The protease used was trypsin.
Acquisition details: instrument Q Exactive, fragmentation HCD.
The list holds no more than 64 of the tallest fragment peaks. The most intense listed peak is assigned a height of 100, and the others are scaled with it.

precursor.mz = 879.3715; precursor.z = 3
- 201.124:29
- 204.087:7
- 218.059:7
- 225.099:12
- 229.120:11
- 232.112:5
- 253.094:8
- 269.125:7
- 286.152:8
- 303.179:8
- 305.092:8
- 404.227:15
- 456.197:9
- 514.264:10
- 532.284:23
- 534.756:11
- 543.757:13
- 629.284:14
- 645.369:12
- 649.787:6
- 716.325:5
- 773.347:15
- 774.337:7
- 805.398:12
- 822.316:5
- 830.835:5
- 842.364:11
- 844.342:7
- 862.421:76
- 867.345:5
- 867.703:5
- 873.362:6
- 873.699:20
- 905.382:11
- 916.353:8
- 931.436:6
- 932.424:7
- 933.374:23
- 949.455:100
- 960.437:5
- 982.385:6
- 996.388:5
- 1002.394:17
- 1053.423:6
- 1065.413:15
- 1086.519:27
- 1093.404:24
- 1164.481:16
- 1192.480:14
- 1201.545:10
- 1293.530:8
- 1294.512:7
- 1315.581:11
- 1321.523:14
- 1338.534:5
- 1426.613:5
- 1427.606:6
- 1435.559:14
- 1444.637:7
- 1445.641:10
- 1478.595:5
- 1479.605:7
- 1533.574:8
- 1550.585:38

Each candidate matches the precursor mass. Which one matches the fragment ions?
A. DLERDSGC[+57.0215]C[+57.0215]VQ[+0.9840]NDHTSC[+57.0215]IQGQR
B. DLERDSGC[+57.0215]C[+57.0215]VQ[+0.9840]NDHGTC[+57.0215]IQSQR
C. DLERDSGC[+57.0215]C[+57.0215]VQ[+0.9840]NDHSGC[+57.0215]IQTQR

Choose C, DLERDSGC[+57.0215]C[+57.0215]VQ[+0.9840]NDHSGC[+57.0215]IQTQR. Matched ions (b and y): 19 for A, 19 for B and 25 for C.

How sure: 95%
Peaks accounted for: 201.124 [a2], 218.059 [GC[+57.0215] internal], 225.099 [HS internal], 229.120 [b2], 253.094 [DH internal], 286.152 [y2-NH3], 303.179 [y2], 305.092 [SGC[+57.0215] internal], 404.227 [y3], 514.264 [b4], 532.284 [y4], 534.756 [y9-H2O^2], 543.757 [y9^2], 629.284 [b5], 645.369 [y5], 649.787 [y11-NH3^2], 716.325 [b6], 773.347 [b7], 805.398 [y6], 844.342 [b14^2], 862.421 [y7], 873.362 [parent-H2O^3], 873.699 [parent-NH3^3], 905.382 [a8], 916.353 [b16^2], 931.436 [y8-H2O], 932.424 [y8-NH3], 933.374 [b8], 949.455 [y8], 1053.423 [y18-NH3^2], 1065.413 [a9], 1086.519 [y9], 1093.404 [b9], 1164.481 [a10], 1192.480 [b10], 1201.545 [y10], 1293.530 [a11], 1315.581 [y11], 1321.523 [b11], 1426.613 [y12-H2O], 1427.606 [y12-NH3], 1435.559 [b12], 1444.637 [y12], 1445.641 [y12+i], 1533.574 [b13-NH3], 1550.585 [b13]